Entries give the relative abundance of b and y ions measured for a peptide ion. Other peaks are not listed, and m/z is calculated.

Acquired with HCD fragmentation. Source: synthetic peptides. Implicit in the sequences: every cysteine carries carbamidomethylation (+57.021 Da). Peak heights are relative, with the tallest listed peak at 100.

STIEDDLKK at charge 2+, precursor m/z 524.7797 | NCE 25
147.113 ... 14 "y1"
189.087 ... 56 "b2"
275.208 ... 8 "y2"
302.171 ... 7 "b3"
374.198 ... 1 "y6^2"
388.292 ... 9 "y3"
430.740 ... 100 "y7^2"
481.264 ... 34 "y8^2"
503.319 ... 10 "y4"
546.241 ... 4 "b5"
618.346 ... 32 "y5"
661.268 ... 6 "b6"
747.388 ... 99 "y6"
774.352 ... 3 "b7"
860.472 ... 99 "y7"
902.447 ... 2 "b8"
961.520 ... 2 "y8"

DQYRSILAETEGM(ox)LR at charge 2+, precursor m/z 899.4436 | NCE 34
175.119 ... 99 "y1"
244.093 ... 72 "b2"
288.203 ... 32 "y2"
407.156 ... 9 "b3"
492.260 ... 27 "y4"
563.257 ... 29 "b4"
589.296 ... 4 "b10^2"
650.289 ... 8 "b5"
682.328 ... 9 "b12^2"
722.350 ... 14 "y6"
763.373 ... 13 "b6"
777.901 ... 5 "y13^2"
841.930 ... 100 "y14^2"
851.393 ... 9 "y7"
876.457 ... 22 "b7"
922.430 ... 14 "y8"
947.495 ... 16 "b8"
1035.514 ... 15 "y9"
1076.537 ... 32 "b9"
1177.585 ... 6 "b10"
1235.630 ... 7 "y11"
1306.627 ... 23 "b11"
1363.649 ... 6 "b12"

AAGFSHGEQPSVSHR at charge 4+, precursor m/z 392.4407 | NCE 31
143.081 ... 34 "b2"
156.593 ... 2 "y2^2"
175.119 ... 39 "y1"
200.109 ... 8 "y3^2"
249.643 ... 3 "y4^2"
293.159 ... 1 "y5^2"
312.178 ... 16 "y2"
341.685 ... 28 "y6^2"
379.167 ... 1 "b8^2"
399.210 ... 100 "y3"
407.530 ... 1 "y11^3"
443.196 ... 2 "b9^2"
498.278 ... 69 "y4"
584.773 ... 2 "b12^2"
585.310 ... 59 "y5"
610.792 ... 4 "y11^2"
682.363 ... 61 "y6"
712.837 ... 2 "y13^2"
757.326 ... 3 "b8"
810.422 ... 3 "y7"
885.385 ... 3 "b9"
939.464 ... 1 "y8"
982.438 ... 1 "b10"
996.486 ... 4 "y9"

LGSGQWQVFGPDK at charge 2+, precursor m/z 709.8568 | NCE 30
147.113 ... 9 "y1"
171.113 ... 21 "b2"
258.145 ... 11 "b3"
262.140 ... 5 "y2"
359.193 ... 27 "y3"
416.214 ... 89 "y4"
443.225 ... 10 "b5"
488.748 ... 4 "y8^2"
563.282 ... 80 "y5"
581.288 ... 1 "y10^2"
624.804 ... 3 "y11^2"
629.304 ... 7 "b6"
653.315 ... 5 "y12^2"
662.351 ... 50 "y6"
757.363 ... 6 "b7"
790.409 ... 42 "y7"
856.431 ... 6 "b8"
976.489 ... 100 "y8"
1003.500 ... 4 "b9"
1060.521 ... 2 "b10"
1104.547 ... 12 "y9"
1161.569 ... 22 "y10"
1248.601 ... 12 "y11"
1305.622 ... 23 "y12"

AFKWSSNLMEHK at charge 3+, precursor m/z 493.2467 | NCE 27
147.113 ... 10 "y1"
207.111 ... 1 "y3^2"
219.113 ... 16 "b2"
272.631 ... 7 "y4^2"
284.172 ... 28 "y2"
329.173 ... 15 "y5^2"
347.208 ... 4 "b3"
386.195 ... 8 "y6^2"
411.201 ... 6 "b7^2"
413.214 ... 19 "y3"
429.711 ... 5 "y7^2"
467.743 ... 5 "b8^2"
473.227 ... 10 "y8^2"
533.287 ... 10 "b4"
544.255 ... 90 "y4"
566.266 ... 35 "y9^2"
620.319 ... 6 "b5"
630.314 ... 100 "y10^2"
657.339 ... 39 "y5"
666.314 ... 3 "b11^2"
703.848 ... 28 "y11^2"
707.351 ... 12 "b6"
771.382 ... 17 "y6"
821.394 ... 30 "b7"
858.414 ... 8 "y7"
934.478 ... 7 "b8"
945.446 ... 18 "y8"
1131.525 ... 15 "y9"

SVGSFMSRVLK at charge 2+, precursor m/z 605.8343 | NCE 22
147.113 ... 33 "y1"
187.108 ... 29 "b2"
244.129 ... 11 "b3"
260.197 ... 12 "y2"
331.161 ... 10 "b4"
426.705 ... 3 "b8^2"
476.239 ... 5 "b9^2"
484.273 ... 17 "y8^2"
512.784 ... 100 "y9^2"
532.781 ... 5 "b10^2"
562.318 ... 12 "y10^2"
602.398 ... 16 "y5"
733.439 ... 23 "y6"
880.507 ... 21 "y7"
951.472 ... 21 "b9"
967.539 ... 11 "y8"
1024.561 ... 58 "y9"
1064.556 ... 44 "b10"

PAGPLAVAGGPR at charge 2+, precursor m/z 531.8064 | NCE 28
169.097 ... 82 "b2"
175.119 ... 19 "y1"
226.119 ... 51 "b3"
329.193 ... 6 "y3"
386.215 ... 26 "y4"
419.251 ... 30 "y9^2"
436.255 ... 17 "b5"
447.761 ... 26 "y10^2"
457.252 ... 47 "y5"
483.280 ... 26 "y11^2"
507.293 ... 24 "b6"
556.320 ... 57 "y6"
606.361 ... 9 "b7"
627.357 ... 48 "y7"
837.494 ... 35 "y9"
894.516 ... 100 "y10"
965.553 ... 40 "y11"

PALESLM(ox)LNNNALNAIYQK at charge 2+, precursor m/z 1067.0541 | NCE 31
147.113 ... 18 "y1"
169.097 ... 51 "b2"
275.171 ... 29 "y2"
282.181 ... 49 "b3"
411.224 ... 54 "b4"
438.235 ... 100 "y3"
498.256 ... 26 "b5"
551.319 ... 36 "y4"
611.340 ... 18 "b6"
622.356 ... 19 "y5"
736.399 ... 38 "y6"
758.375 ... 21 "b7"
849.483 ... 12 "y7"
920.520 ... 9 "y8"
1148.606 ... 15 "y10"
1262.649 ... 22 "y11"
1375.733 ... 19 "y12"

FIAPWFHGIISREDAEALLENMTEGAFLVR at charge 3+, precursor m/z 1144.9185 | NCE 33
175.119 ... 66 "y1"
261.160 ... 100 "b2"
332.197 ... 24 "b3"
662.398 ... 32 "y6"
791.441 ... 30 "y7"
892.489 ... 53 "y8"
899.456 ... 23 "b7"
935.468 ... 17 "b16^2"
970.986 ... 23 "b17^2"
1023.529 ... 27 "y9"
1027.528 ... 29 "b18^2"
1069.562 ... 19 "b9"
1137.572 ... 49 "y10"
1148.592 ... 22 "b20^2"
1205.613 ... 18 "b21^2"
1266.615 ... 60 "y11"
1267.650 ... 92 "y23^2"
1336.179 ... 31 "y24^2"
1379.699 ... 31 "y12"
1409.713 ... 24 "y25^2"